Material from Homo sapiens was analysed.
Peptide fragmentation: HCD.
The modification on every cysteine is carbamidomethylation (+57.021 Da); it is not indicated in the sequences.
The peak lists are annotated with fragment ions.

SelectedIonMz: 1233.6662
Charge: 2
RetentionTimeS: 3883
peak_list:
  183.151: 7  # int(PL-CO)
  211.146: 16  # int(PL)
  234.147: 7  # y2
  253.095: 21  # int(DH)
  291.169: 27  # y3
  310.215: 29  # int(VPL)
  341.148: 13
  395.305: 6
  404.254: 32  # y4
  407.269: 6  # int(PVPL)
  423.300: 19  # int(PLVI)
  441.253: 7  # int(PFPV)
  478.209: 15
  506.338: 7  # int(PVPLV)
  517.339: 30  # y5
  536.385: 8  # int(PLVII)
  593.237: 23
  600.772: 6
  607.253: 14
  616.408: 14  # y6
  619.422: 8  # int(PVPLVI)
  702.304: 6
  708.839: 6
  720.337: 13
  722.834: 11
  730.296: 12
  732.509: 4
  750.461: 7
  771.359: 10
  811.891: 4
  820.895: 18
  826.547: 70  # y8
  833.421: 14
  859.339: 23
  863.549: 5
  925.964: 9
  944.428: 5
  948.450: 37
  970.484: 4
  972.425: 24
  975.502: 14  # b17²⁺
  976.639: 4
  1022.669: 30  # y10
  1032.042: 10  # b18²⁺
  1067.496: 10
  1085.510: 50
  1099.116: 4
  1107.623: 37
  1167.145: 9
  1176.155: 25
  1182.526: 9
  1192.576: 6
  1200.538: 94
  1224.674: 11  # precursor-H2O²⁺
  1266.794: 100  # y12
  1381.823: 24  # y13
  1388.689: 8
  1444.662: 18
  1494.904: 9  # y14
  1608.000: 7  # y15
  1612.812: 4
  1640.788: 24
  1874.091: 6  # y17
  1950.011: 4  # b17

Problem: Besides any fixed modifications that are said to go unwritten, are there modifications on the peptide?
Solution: None to report.

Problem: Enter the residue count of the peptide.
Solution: 22 residues in total.

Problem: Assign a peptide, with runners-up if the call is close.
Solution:
1. KDHPDHELIDPFPVPLVIIGSK	90%

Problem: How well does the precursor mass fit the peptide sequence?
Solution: Error -5.7 ppm vs. calculated m/z 1233.6732.

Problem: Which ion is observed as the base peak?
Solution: m/z 1266.794 = y12; the last 12 residues (PFPVPLVIIGSK), charge 1+.

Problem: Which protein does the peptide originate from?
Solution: Cytoplasmic dynein 2 light intermediate chain 1 (DYNC2LI1, Q8TCX1), residues 166 to 187.